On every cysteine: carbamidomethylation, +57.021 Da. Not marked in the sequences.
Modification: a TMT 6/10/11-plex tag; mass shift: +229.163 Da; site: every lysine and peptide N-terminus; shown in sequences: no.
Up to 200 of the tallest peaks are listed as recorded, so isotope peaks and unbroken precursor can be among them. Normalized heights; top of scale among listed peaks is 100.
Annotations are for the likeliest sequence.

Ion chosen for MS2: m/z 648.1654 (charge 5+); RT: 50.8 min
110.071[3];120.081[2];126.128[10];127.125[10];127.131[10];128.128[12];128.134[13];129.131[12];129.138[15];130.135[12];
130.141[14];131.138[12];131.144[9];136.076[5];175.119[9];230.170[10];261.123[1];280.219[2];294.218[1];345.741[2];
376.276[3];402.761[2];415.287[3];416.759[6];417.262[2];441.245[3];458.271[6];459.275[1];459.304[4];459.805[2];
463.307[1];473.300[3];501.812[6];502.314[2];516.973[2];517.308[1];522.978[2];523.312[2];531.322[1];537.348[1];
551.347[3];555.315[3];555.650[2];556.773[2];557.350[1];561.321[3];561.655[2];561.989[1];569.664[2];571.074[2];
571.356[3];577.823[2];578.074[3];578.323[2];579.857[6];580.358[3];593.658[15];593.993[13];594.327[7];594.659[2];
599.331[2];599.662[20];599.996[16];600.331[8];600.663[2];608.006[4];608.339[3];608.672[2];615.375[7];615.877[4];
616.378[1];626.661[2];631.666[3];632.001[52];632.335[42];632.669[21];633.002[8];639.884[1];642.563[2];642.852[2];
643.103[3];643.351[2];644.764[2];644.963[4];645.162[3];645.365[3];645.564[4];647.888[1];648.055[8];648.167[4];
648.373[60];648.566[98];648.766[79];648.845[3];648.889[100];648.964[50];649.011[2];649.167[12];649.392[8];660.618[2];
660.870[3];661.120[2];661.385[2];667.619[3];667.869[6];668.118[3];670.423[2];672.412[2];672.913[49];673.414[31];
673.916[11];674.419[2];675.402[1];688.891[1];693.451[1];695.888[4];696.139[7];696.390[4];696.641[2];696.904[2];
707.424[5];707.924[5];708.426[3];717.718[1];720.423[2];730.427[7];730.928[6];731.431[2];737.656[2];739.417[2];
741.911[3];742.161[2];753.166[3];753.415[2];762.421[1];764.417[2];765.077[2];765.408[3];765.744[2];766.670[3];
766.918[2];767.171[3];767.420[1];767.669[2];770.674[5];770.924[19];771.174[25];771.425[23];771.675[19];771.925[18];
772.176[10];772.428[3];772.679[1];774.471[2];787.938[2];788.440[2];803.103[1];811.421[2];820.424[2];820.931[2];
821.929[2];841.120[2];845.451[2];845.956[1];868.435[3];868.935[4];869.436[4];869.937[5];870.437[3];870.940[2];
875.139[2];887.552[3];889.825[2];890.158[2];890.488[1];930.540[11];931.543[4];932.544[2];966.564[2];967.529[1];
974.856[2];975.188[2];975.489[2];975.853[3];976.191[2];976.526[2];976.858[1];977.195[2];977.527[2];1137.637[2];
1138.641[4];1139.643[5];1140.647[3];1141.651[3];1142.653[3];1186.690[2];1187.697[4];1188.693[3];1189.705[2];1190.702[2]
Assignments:
- y10^2+, 672.91
- y10^2+ M+1, 673.41
- tag reporter, 129.14
- b12^3+, 593.66
- tag reporter, 130.14
- tag reporter, 128.13
- b12^3+ M+1, 593.99
- tag reporter, 128.13
- tag reporter, 130.14
- tag reporter, 131.14
- tag reporter, 129.13
- y10^2+ M+2, 673.92
- y8, 930.54
- tag reporter, 127.13
- tag reporter, 127.13
- tag reporter, 126.13
- cleaved tag, 230.17
- y1, 175.12
- tag reporter, 131.14
- b12^3+ M+2, 594.33
- b8^2+, 615.38
- b5^2+, 501.81
- b7^2+, 579.86
- y4, 458.27
- b3^2+, 416.76
- immonium Y, 136.08
- precursor^5+, 648.17
- precursor-NH3^5+ M+1, 644.96
- y8 M+1, 931.54
- b8^2+ M+1, 615.88
- precursor-NH3^5+ M+3, 645.37
- y5, 571.36
- precursor-NH3^5+ M+2, 645.16
- b11^3+, 555.32
- b6^2+, 551.35
- b7^2+ M+1, 580.36
- b13^3+, 631.67
- y4-NH3, 441.25
- b4^2+, 473.30
- y6, 670.42
- b12^3+ M+3, 594.66
- y10^2+ M+3, 674.42
- b5^2+ M+1, 502.31
- b11^3+ M+1, 555.65
- b9^2+, 696.90
- precursor-NH3^5+, 644.76
- b3^2+ M+1, 417.26
- b10^3+, 516.97
- y8 M+2, 932.54
- int(GKPY), 675.40
- b1^2+, 294.22
- b10^3+ M+1, 517.31
- b8^2+ M+2, 616.38
- y4 M+1, 459.28
Putative IDs:
1. KMNLGVGAYRDDNGKPYVLPSVR [90%]
PTMs: only the fixed ones
Elemental formula: C136[13C]12H241N36[15N]3O39S
Matched intensity: 28%
Bonds covered: 17 of 22
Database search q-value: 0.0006
Protein match: Aspartate aminotransferase, mitochondrial (Got2, P05202)
Taxon: Mus musculus
Observed mass: 3235.791 Da
Residues whose order the peaks leave open: M2-N3, G14-K15, P16-Y17, P20-V22

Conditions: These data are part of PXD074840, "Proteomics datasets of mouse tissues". The sample under study is from Mus musculus. Experimental condition: strain: C57BL/6N; sex: male and female mixed in TMT set. The sample was digested using trypsin. Instrument: Orbitrap Exploris 240 (fragmentation by HCD).